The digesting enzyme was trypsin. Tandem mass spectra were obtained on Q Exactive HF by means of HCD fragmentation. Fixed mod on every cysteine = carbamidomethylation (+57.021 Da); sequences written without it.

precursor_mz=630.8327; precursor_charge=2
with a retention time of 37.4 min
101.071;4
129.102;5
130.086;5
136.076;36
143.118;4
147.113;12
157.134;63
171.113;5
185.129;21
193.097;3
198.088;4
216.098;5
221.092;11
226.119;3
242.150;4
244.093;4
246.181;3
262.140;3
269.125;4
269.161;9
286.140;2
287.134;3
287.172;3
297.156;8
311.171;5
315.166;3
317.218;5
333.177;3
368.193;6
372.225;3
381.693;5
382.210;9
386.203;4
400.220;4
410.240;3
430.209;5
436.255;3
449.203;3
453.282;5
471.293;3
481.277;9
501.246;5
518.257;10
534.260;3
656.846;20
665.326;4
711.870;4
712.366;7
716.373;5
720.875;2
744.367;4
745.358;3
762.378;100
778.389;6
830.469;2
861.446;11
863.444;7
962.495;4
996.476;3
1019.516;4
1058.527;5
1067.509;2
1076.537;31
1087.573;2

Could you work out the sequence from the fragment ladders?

The precursor ion (m/z 630.8327, charge 2+) has a neutral mass of 1259.651 Da.

y ladder, read from the C-terminal end, beginning with water plus a proton (19.018):
y1 147.113: +128.095 = K
y2 262.140: +115.027 = tentatively D
y3 333.177: +71.037 = A
y5 518.257: +185.080 = a gap that could be A + N, or G + Q
y6 665.326: +147.069 = F
y7 762.378: +97.052 = P
y8 861.446: +99.068 = V
y9 962.495: +101.049 = T
y10 1019.516: +57.021 = G
y11 1076.537: +57.021 = G
Between the last y ion and the whole peptide (MH+): 184.12 = a gap that could be A + L/I

b series, reading in from the N-terminus, initial value a proton (1.007):
b2 185.129: +184.122 = a gap that could be A + L/I
b3 242.150: +57.021 = G
b5 400.220: +158.070 = a gap that could be A + S, or G + T

The steps fix [184.122 Da]GGTVPF[185.080 Da]A[115.027 Da]K, where a mass stands for residues that they leave open.

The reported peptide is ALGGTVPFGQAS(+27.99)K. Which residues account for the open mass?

184.122 Da is AL, whose residues add up to 184.121.
185.080 Da is GQ, whose residues add up to 185.080.
115.027 Da is S(+27.99), whose residues add up to 115.027.
Calculated mass 1259.651 Da; observed 1259.651 Da.

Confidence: highly likely, 90%
What each peak is:
ion	m/z
y1	147.113
y2	262.140
y3	333.177
y5	518.257
y6	665.326
y7	762.378
y7++	381.693
y8	861.446
y9	962.495
y10	1019.516
y11	1076.537
b2	185.129
b3	242.150
b5	400.220
y1-H2O	129.102
y1-NH3	130.086
y3-H2O	315.166
y7-H2O	744.367
y7-NH3	745.358
y11-H2O	1058.527
b5-H2O	382.210
b6-H2O	481.277
a2	157.134
a5	372.225
internal-LG-CO	143.118
internal-LG	171.113
internal-GGT-H2O	198.088
internal-GGT	216.098
internal-PFGQ	430.209
internal-PFGQA	501.246
imm(Q)	101.071